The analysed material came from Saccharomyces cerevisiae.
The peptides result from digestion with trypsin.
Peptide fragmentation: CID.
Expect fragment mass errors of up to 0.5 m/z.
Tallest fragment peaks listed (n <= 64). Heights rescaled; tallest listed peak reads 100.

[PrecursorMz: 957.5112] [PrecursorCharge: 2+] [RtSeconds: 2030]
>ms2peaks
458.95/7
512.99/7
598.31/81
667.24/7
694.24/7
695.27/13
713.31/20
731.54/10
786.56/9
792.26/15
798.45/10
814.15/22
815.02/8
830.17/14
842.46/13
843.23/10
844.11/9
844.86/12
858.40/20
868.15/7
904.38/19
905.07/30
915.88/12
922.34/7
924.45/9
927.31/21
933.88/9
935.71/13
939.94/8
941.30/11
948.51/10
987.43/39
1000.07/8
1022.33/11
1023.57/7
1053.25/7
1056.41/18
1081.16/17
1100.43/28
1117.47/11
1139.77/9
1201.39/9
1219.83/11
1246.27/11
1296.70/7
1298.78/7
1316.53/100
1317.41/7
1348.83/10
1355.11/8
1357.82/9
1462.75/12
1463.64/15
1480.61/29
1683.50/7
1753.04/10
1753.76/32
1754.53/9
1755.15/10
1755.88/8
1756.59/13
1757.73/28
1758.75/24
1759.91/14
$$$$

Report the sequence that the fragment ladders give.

Neutral precursor mass: 1913.008 Da, from m/z 957.5112 at charge 2+.

Stepping through the y ions from the C-terminus, beginning from water plus a proton (19.018):
y2 598.31: +579.29 = possibly F + K(+304.21), or K(+304.21) + M(+15.99)
y3 713.31: +115.00 = D
y5 927.31: +214.00 = possibly D + V, or L/I + T
y6 1056.41: +129.10 = E
y? 1480.61: +424.20 = an open gap
Step from the final y ion to the whole peptide (MH+): 433.41 = E with the terminal +304.21

b ions: N-terminus first, starting mass one proton (1.007):
b? 695.27: +694.26 = an open gap
b? 858.40: +163.13 = Y
b? 987.43: +129.03 = E
b? 1100.43: +113.00 = L/I
b? 1201.39: +100.96 = T
b? 1316.53: +115.14 = D
b? 1463.64: +147.11 = F
Step from the final b ion to the whole peptide (MH+ - H2O): 432.36 = K(+304.21)

From b 695.27, y 1480.61 and the neutral mass: 260.86 = possibly C(+57.02) + T, or F + N, or M(+15.99) + N

Combined: (+304.21)-E[260.86 Da]YELTDFK(+304.21). These steps give only the mass of each gap. L is written for L/I.

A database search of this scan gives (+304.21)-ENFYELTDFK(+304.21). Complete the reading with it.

NF weighs 261.111, for the gap of 260.86.
The whole peptide comes to 1913.003 Da, against 1913.008 measured.

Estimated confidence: 0.99
Matched peaks:
- y2+, 598.31
- a3+, 667.24
- b3+, 695.27
- y3+, 713.31
- b4+, 858.40
- y5+, 927.31
- p-H2O++, 948.51
- b5+, 987.43
- y6+, 1056.41
- b6+, 1100.43
- b7+, 1201.39
- b8+, 1316.53
- b8+ M+1, 1317.41
- b9+, 1463.64
- y9+, 1480.61